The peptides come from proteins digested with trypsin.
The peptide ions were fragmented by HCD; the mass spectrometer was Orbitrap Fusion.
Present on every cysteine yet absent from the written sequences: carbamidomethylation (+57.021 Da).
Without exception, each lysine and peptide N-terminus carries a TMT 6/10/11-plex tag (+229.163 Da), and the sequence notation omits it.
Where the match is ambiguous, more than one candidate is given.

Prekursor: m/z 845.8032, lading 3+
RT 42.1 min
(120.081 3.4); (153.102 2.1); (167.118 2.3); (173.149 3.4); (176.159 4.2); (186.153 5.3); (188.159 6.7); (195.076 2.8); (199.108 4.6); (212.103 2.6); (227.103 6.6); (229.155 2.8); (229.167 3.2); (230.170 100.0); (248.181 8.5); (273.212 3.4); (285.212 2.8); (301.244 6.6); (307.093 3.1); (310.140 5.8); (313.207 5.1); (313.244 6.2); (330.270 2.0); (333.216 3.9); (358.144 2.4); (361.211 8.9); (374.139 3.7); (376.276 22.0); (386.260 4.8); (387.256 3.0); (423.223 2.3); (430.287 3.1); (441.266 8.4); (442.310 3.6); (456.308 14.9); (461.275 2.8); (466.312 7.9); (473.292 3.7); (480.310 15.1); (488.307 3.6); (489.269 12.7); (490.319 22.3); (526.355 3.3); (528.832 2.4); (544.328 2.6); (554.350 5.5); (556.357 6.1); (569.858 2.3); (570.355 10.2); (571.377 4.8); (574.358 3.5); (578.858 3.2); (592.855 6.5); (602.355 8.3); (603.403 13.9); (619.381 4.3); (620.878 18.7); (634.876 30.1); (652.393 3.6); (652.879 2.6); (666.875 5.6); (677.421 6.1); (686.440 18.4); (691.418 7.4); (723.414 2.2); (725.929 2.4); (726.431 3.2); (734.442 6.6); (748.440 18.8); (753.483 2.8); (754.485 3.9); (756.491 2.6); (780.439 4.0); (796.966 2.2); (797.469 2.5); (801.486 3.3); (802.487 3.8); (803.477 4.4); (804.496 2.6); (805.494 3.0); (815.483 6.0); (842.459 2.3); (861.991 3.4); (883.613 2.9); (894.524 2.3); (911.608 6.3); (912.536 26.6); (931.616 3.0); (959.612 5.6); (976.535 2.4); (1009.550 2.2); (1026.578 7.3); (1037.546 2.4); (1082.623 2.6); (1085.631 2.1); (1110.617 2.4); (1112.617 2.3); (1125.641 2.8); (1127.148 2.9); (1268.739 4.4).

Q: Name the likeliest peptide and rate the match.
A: MQLKPM[+15.9949]EINPEM[+15.9949]LNK
Estimated probability: 98%
Other possibilities: none found

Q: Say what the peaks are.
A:
- 230.17: cleaved tag
- 333.22: a1
- 361.21: b1
- 374.14: internal PM[+15.9949]E
- 376.28: y1
- 461.28: a2
- 473.29: y2-NH3
- 480.31: b4 2+
- 489.27: b2
- 490.32: y2
- 528.83: b5 2+
- 574.36: a3
- 602.36: b3
- 603.40: y3
- 666.88: b7 2+
- 686.44: y4-CH4SO
- 723.41: b8 2+
- 780.44: b9 2+
- 815.48: y5-CH4SO
- 912.54: y6-CH4SO
- 931.62: a4
- 959.61: b4
- 976.54: y6
- 1026.58: y7-CH4SO
- 1268.74: b7-CH4SO

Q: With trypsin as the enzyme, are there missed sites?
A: Zero missed sites.

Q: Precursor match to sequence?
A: The error is -0.1 ppm relative to the theoretical m/z of 845.8032.

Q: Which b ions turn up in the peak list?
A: b1, b2, b3, b4, b5, b7, b8 and b9.

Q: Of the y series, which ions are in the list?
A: y1, y2, y3 and y6.